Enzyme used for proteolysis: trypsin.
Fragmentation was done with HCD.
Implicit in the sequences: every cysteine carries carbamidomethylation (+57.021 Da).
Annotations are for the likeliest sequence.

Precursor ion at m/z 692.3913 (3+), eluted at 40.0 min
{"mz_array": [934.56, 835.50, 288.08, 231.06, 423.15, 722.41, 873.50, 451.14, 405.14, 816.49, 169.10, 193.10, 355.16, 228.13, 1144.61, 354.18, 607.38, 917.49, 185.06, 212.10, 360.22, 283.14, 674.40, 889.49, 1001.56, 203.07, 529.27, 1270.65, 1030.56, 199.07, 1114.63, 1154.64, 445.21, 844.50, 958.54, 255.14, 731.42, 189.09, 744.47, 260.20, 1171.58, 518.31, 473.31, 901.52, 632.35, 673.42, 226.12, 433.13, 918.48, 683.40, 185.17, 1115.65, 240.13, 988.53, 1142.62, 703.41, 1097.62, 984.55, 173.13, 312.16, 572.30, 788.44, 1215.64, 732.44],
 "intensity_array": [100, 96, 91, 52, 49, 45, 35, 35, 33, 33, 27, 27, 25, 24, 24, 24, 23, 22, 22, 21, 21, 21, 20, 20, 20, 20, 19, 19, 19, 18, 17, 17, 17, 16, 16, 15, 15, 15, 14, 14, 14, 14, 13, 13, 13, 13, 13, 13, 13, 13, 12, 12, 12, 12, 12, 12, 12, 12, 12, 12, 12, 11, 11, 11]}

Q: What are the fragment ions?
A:
y3 +NVK: 360.22
y4 +I: 473.31
y6 +SL: 673.42
y7 +A: 744.47
y8 +E: 873.50
y9 +Q: 1001.56
y10 +L: 1114.63
y13^2 +VHL: 732.44
y15^2 +PA: 816.49
y9-NH3: 984.55
y10-NH3: 1097.62
b2-H2O: 199.07
b3-H2O: 312.16
a2: 189.09

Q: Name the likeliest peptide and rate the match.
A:
1) ESINPAVHLLQEASLINVK 0.99
Further peaks fit a co-eluting peptide: DDGYVIDFSILK, 2+, precursor 692.86. Ions: b2 231.06, y2 260.20, b3 288.08, y5 607.38, y6 722.41, y7 835.50, y8 934.56